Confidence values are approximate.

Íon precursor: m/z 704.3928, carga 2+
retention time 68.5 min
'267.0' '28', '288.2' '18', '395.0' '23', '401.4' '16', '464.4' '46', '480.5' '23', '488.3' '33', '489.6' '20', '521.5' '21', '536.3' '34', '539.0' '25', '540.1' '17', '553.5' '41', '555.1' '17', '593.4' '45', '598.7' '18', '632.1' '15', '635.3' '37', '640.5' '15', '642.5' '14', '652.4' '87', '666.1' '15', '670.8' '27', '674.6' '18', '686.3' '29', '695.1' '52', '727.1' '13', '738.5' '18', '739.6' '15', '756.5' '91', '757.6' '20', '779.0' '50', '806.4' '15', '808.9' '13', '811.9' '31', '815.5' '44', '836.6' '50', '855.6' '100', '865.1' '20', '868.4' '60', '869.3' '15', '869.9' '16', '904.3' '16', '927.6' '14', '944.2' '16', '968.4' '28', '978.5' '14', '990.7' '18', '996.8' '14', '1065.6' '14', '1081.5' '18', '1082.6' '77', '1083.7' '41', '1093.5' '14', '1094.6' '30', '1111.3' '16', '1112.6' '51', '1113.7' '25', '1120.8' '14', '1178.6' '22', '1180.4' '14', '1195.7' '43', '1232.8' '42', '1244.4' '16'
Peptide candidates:
1. RAPEVVYAFTVR, probability 0.40
2. RAPEVYVAFTVR, probability 0.35
3. none of these, probability 0.25
Interpreted peaks, assuming the first:
536.3 → b5-NH3
553.5 → b5
593.4 → y5
652.4 → b6
695.1 → prec-H2O++
738.5 → y6-H2O
756.5 → y6
757.6 → y6 isotope
815.5 → b7
855.6 → y7
1065.6 → y9-H2O
1083.7 → y9

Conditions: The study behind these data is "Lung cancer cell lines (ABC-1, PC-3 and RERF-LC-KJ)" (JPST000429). The sample derives from Homo sapiens. Recorded for this sample: strain: RERF-LC-KJ; material: cells; health: lung adenocarcinoma. Protease: trypsin. The peptide ions were fragmented by CID; the mass spectrometer was LTQ Orbitrap. Fragment masses are of low resolution, good to about 0.5 m/z.